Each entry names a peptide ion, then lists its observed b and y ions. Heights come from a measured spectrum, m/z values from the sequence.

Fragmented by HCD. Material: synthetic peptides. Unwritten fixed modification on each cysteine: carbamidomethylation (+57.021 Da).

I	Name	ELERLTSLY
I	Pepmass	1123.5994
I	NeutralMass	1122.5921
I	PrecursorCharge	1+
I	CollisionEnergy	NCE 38
182.08 | 10 y1; 243.13 | 72 b2; 295.17 | 11 y2; 372.18 | 23 b3; 528.28 | 100 b4; 596.33 | 35 y5; 641.36 | 16 b5; 752.43 | 65 y6
829.44 | 26 b7; 942.53 | 67 b8; 994.56 | 55 y8

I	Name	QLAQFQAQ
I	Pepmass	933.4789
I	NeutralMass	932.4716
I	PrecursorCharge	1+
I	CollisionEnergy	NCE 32
147.08 | 17 y1; 218.11 | 29 y2; 242.15 | 39 b2; 313.19 | 100 b3; 346.17 | 18 y3; 441.25 | 37 b4; 493.24 | 15 y4; 588.31 | 35 b5

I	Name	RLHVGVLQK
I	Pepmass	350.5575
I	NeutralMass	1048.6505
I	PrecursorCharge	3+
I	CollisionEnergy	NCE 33
147.11 | 17 y1; 204.13 | 20 b3^2+; 253.66 | 10 b4^2+; 270.19 | 27 b2; 275.17 | 10 y2; 282.17 | 53 b5^2+; 331.71 | 14 b6^2+; 388.26 | 14 y3
407.25 | 100 b3; 487.32 | 3 y4; 506.32 | 6 b4; 544.35 | 17 y5; 563.34 | 36 b5; 643.41 | 2 y6; 662.41 | 25 b6; 775.49 | 3 b7

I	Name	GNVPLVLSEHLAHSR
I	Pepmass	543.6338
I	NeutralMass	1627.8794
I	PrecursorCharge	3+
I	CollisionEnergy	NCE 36
172.07 | 100 b2; 175.12 | 20 y1; 262.15 | 8 y2; 271.14 | 9 b3; 360.70 | 12 y6^2+; 399.21 | 14 y3; 425.22 | 3 y7^2+; 468.74 | 21 y8^2+
470.25 | 28 y4; 525.28 | 35 y9^2+; 574.81 | 41 y10^2+; 583.33 | 31 y5; 631.35 | 19 y11^2+; 679.88 | 23 y12^2+; 720.39 | 31 y6; 849.43 | 18 y7
936.46 | 53 y8; 1049.55 | 39 y9; 1148.62 | 19 y10; 1261.70 | 3 y11

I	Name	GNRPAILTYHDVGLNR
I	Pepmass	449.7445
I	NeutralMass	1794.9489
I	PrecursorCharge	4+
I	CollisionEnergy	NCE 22
248.63 | 3 b5^2+; 289.16 | 3 y2; 305.18 | 12 b6^2+; 328.17 | 4 b3; 358.85 | 3 y9^3+; 361.72 | 14 b7^2+; 396.54 | 15 y10^3+; 405.71 | 16 y7^2+
459.27 | 10 y4; 487.25 | 21 y8^2+; 496.26 | 45 b5; 537.77 | 99 y9^2+; 542.30 | 5 y14^3+; 558.34 | 4 y5; 562.30 | 32 b10^2+; 580.32 | 1 y15^3+
594.31 | 100 y10^2+; 609.35 | 45 b6; 619.82 | 1 b11^2+; 650.85 | 10 y11^2+; 673.36 | 9 y6; 697.86 | 1 b13^2+; 722.43 | 3 b7; 810.42 | 5 y7
811.43 | 1 b15^2+

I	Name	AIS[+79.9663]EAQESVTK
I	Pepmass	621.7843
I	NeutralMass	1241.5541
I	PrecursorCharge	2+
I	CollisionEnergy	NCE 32
147.11 | 24 y1; 185.13 | 44 b2; 248.16 | 56 y2; 346.18 | 2 y6^2+; 347.23 | 15 y3; 352.13 | 14 b3; 381.70 | 3 y7^2+; 434.26 | 45 y4
481.17 | 2 b4; 552.21 | 4 b5; 563.30 | 46 y5; 691.36 | 68 y6; 762.40 | 100 y7; 891.44 | 33 y8; 1058.44 | 60 y9

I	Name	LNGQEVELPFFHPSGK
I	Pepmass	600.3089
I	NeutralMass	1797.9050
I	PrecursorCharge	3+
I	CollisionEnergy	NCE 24
147.11 | 2 y1; 204.13 | 2 y2; 228.13 | 46 b2; 263.14 | 2 y5^2+; 285.16 | 15 b3; 291.17 | 1 y3; 336.68 | 1 y6^2+; 388.22 | 24 y4
410.21 | 1 y7^2+; 413.21 | 7 b4; 458.74 | 96 y8^2+; 515.28 | 30 y9^2+; 525.28 | 7 y5; 542.26 | 7 b5; 579.80 | 24 y10^2+; 629.33 | 34 y11^2+
641.33 | 5 b6; 672.35 | 12 y6; 693.86 | 43 y12^2+; 706.35 | 2 b12^2+; 757.89 | 9 y13^2+; 770.37 | 23 b7; 786.40 | 100 y14^2+; 819.41 | 11 y7
826.91 | 8 b15^2+; 843.42 | 40 y15^2+; 883.45 | 8 b8; 916.47 | 68 y8; 1029.55 | 7 y9; 1158.59 | 8 y10; 1257.66 | 3 y11

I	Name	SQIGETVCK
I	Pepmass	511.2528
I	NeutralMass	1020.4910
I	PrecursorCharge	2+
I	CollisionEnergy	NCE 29
147.11 | 4 y1; 216.10 | 100 b2; 307.14 | 28 y2; 329.18 | 6 b3; 386.20 | 1 b4; 403.71 | 2 y7^2+; 406.21 | 7 y3; 507.26 | 13 y4
636.30 | 7 y5; 693.32 | 74 y6; 806.41 | 81 y7

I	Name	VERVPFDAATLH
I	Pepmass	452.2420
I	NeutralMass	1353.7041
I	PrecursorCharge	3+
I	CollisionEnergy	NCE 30
156.08 | 3 y1; 229.12 | 8 b2; 242.65 | 17 b4^2+; 291.17 | 70 b5^2+; 364.71 | 3 b6^2+; 370.21 | 19 y3; 385.22 | 42 b3; 422.22 | 12 b7^2+
436.22 | 6 y8^2+; 441.25 | 29 y4; 457.74 | 4 b8^2+; 484.29 | 100 b4; 512.28 | 34 y5; 563.80 | 14 y10^2+; 627.31 | 56 y6; 628.33 | 50 y11^2+
728.41 | 14 b6; 774.38 | 9 y7; 843.44 | 26 b7; 914.47 | 3 b8; 985.51 | 5 b9

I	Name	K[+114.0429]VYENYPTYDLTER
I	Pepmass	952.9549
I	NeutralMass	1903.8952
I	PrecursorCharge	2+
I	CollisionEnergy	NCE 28
175.12 | 5 y1; 304.16 | 3 y2; 342.21 | 23 b2; 405.21 | 7 y3; 505.28 | 17 b3; 518.29 | 14 y4; 633.32 | 8 y5; 634.32 | 11 b4
748.36 | 8 b5; 782.35 | 1 y12^2+; 796.38 | 4 y6; 897.43 | 5 y7; 911.43 | 26 b6; 994.48 | 100 y8; 1157.55 | 24 y9; 1271.59 | 24 y10
1272.59 | 12 b9; 1387.62 | 2 b10; 1400.63 | 21 y11; 1500.70 | 1 b11; 1563.70 | 49 y12; 1662.76 | 4 y13

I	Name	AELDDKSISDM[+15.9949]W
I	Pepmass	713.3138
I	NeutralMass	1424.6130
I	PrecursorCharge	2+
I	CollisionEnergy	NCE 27
201.09 | 100 b2; 205.10 | 49 y1; 314.17 | 13 b3; 352.13 | 48 y2; 429.20 | 9 b4; 467.16 | 11 y3; 537.75 | 17 b10^2+; 544.22 | 11 b5
554.19 | 23 y4; 611.27 | 8 b11^2+; 613.27 | 11 y10^2+; 667.28 | 5 y5; 672.32 | 37 b6; 677.80 | 3 y11^2+; 754.31 | 7 y6; 759.35 | 20 b7
872.44 | 28 b8; 882.40 | 11 y7; 959.47 | 13 b9; 997.43 | 24 y8; 1074.49 | 43 b10; 1112.46 | 48 y9; 1221.53 | 33 b11; 1225.54 | 44 y10

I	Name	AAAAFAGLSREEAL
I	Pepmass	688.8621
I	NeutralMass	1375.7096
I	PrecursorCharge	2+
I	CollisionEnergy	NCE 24
132.10 | 12 y1; 143.08 | 16 b2; 203.14 | 25 y2; 214.12 | 41 b3; 285.16 | 47 b4; 332.18 | 4 y3; 432.22 | 46 b5; 458.75 | 2 b10^2+
461.22 | 4 y4; 503.26 | 40 b6; 523.27 | 9 b11^2+; 546.79 | 6 y10^2+; 560.28 | 11 b7; 582.31 | 6 y11^2+; 587.80 | 48 b12^2+; 617.33 | 16 y5
617.82 | 5 y12^2+; 623.31 | 43 b13^2+; 653.34 | 1 y13^2+; 673.37 | 15 b8; 704.36 | 45 y6; 760.40 | 4 b9; 817.44 | 17 y7; 874.46 | 100 y8
916.50 | 13 b10; 945.50 | 83 y9; 1045.54 | 11 b11; 1092.57 | 53 y10; 1163.61 | 14 y11; 1174.59 | 25 b12; 1234.64 | 5 y12; 1245.62 | 8 b13

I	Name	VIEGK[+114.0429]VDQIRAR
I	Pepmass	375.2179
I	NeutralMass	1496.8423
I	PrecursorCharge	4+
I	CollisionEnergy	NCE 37
175.12 | 20 y1; 213.16 | 8 b2; 215.14 | 15 y5^3+; 246.16 | 14 y2; 258.17 | 3 y4^2+; 322.20 | 79 y5^2+; 379.72 | 58 y6^2+; 402.26 | 2 y3
429.25 | 100 y7^2+; 515.34 | 3 y4; 550.32 | 28 y8^2+; 578.83 | 17 y9^2+; 758.43 | 5 y6; 857.50 | 5 y7

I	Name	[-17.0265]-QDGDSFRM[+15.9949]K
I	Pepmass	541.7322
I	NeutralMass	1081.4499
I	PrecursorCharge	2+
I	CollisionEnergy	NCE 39
147.11 | 42 y1; 227.07 | 79 b2; 284.09 | 84 b3; 294.15 | 21 y2; 299.16 | 8 y4^2+; 342.68 | 100 y5^2+; 395.16 | 5 b7^2+; 399.11 | 69 b4
400.19 | 18 y6^2+; 428.70 | 54 y7^2+; 450.25 | 41 y3; 486.15 | 51 b5; 486.22 | 10 y8^2+; 597.32 | 42 y4; 684.35 | 50 y5; 789.32 | 48 b7
799.38 | 13 y6; 856.40 | 16 y7; 936.35 | 4 b8